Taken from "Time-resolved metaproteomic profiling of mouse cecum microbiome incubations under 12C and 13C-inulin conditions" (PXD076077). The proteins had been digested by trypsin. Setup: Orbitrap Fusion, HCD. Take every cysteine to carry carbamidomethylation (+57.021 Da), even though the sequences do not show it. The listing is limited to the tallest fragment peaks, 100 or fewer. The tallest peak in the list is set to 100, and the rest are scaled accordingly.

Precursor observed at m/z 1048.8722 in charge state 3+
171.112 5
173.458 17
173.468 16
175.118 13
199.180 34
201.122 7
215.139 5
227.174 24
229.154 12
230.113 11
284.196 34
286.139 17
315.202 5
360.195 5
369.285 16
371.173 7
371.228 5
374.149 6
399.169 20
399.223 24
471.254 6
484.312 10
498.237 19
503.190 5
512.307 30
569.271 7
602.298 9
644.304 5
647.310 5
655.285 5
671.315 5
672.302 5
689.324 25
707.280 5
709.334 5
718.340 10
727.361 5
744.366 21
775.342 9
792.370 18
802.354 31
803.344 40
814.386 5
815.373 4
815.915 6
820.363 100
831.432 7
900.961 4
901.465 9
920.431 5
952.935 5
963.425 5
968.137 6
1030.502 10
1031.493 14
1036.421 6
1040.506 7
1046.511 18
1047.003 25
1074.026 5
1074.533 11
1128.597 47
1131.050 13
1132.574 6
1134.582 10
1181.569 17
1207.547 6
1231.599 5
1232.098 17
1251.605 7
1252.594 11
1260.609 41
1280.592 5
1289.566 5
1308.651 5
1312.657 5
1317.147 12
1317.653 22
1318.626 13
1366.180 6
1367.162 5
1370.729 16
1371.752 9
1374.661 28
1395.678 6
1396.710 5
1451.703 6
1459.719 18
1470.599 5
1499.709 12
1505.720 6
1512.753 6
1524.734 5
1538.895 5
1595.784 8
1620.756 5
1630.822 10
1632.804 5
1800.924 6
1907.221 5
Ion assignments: 175.118 is y1, 647.310 is y6, 718.340 is y7, 831.432 is y8, 1128.597 is y11, 1370.729 is y14, 1630.822 is y16, 815.915 is y16^2, 1800.924 is y18, 900.961 is y18^2, 1030.502 is y20^2, 1074.026 is y21^2, 1131.050 is y22^2, 1181.569 is y23^2, 1232.098 is y24^2, 1260.609 is y25^2, 1317.147 is y26^2, 1374.661 is y27^2, 1459.719 is y29^2, 227.174 is b2, 284.196 is b3, 512.307 is b5, 1251.605 is y25-H2O^2, 1308.651 is y26-NH3^2, 199.180 is a2, 484.312 is a5, 286.139 is int GID, 399.223 is int IGID, 901.465 is y18^2+i, 1074.533 is y21^2+i, 1317.653 is y26^2+i
Top hit: IIGIDLGTTNSCVAVMEGGKPTVIANTEGAR, high
Theoretical neutral mass: 3143.5955 Da | Precursor error: -0.2 ppm | Share of listed intensity explained: 41% | Cleavages seen: 18 of 30 | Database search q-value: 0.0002 | Neutral mass: 3143.595 Da